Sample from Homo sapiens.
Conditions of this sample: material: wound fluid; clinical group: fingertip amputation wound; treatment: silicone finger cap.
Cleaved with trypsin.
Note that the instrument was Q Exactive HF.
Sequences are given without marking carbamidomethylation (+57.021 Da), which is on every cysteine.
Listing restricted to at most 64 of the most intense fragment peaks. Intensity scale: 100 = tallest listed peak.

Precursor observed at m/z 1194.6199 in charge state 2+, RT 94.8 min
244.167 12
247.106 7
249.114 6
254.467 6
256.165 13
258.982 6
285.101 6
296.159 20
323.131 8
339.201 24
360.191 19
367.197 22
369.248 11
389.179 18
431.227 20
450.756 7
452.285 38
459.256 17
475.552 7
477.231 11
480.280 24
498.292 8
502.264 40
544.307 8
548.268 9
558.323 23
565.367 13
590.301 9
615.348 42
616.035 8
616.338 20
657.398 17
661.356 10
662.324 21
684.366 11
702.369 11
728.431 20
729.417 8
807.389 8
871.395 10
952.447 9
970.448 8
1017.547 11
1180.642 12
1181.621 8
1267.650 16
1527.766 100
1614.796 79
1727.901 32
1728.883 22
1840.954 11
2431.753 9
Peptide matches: no confident match